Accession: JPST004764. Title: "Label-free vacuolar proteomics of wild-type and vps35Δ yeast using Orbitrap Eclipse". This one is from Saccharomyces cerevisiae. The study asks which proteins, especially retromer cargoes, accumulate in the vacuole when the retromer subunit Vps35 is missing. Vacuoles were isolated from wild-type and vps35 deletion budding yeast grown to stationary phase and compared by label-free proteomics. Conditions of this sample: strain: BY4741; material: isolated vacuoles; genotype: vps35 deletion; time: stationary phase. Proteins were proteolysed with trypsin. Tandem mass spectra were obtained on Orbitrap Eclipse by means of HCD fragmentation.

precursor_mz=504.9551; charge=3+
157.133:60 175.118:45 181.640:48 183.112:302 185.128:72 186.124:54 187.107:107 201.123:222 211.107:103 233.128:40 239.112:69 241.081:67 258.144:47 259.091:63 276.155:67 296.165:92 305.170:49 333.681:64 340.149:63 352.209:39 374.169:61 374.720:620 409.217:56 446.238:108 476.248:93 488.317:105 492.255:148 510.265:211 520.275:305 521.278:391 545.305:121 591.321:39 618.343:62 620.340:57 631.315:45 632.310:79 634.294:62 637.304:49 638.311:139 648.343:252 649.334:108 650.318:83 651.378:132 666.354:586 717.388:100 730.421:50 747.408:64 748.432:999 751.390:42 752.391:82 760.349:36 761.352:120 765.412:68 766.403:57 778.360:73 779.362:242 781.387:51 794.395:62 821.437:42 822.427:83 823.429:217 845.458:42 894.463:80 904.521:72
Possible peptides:
* HTVATVGVPYK(+57.02)VGK - 65%
* HTVATVGVPYKVGK(+57.02) - 5%
The site of the modification is ambiguous.
Observed mass: 1511.843 Da
What each peak is, taking the likeliest candidate:
* 183.11 = int TV-H2O
* 186.12 = y2-H2O+
* 187.11 = y2-NH3+
* 201.12 = int TV
* 239.11 = b2+
* 258.14 = int TVG
* 296.17 = b6-H2O++
* 305.17 = b6++
* 333.68 = b7++
* 374.72 = y6++
* 409.22 = b4+
* 446.24 = int PYK(+57.02)
* 488.32 = y4+
* 492.26 = b5-H2O+
* 510.27 = b5+
* 545.31 = int VPYK(+57.02)
* 591.32 = b6-H2O+
* 648.34 = b7-H2O+
* 651.38 = y5+
* 666.35 = b7+
* 747.41 = b8-H2O+
* 748.43 = y6+
* 904.52 = y8+